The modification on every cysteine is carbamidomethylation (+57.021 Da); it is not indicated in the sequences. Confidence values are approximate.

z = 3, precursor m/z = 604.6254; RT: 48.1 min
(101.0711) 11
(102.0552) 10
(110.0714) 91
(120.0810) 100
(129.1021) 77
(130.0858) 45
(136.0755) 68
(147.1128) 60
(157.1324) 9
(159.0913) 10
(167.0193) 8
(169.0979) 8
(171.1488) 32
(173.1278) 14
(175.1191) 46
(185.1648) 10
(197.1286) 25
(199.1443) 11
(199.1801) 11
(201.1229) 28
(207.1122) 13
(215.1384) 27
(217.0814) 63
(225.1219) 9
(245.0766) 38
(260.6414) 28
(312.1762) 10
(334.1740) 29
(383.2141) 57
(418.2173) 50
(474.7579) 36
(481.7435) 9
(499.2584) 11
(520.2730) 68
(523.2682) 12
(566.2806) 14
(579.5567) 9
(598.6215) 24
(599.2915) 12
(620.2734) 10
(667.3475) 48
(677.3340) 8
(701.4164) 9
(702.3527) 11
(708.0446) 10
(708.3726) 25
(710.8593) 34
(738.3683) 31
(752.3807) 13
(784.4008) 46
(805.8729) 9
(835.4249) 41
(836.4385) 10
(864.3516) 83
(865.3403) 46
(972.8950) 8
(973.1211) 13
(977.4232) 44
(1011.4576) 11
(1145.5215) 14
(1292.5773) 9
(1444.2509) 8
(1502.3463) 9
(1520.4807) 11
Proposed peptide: DEFSGRGDLPAFHAHR
Match confidence: confident
Modifications: none
Formula: C79H114N26O24
Monoisotopic mass: 1810.8499 Da
Backbone bonds with an ion: 11 of 15
Protein: Cytochrome P450 2E1 (CYP2E1, P05181)
Position in protein: 95-110
Measured neutral mass: 1810.854 Da
Peak identities:
102.0552 → Imm-E
110.0714 → Imm-H
120.0810 → Imm-F
169.0979 → int(PA)
175.1191 → y1
217.0814 → a2
245.0766 → b2
260.6414 → y4++
312.1762 → y2
334.1740 → y5++
383.2141 → y3
418.2173 → y7++
474.7579 → y8++
520.2730 → y4
523.2682 → y9-H2O++
566.2806 → y15+++
598.6215 → parent-H2O+++
667.3475 → y5
702.3527 → y13-NH3++
710.8593 → y13++
738.3683 → y6
784.4008 → y14++
835.4249 → y7
864.3516 → b8
977.4232 → b9
1145.5215 → b11
1292.5773 → b12

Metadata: The sample was sourced from Homo sapiens. Sample details: method: Q Exactive, LC-MS/MS. Enzymatic digestion was performed using trypsin. The fragmentation method was HCD.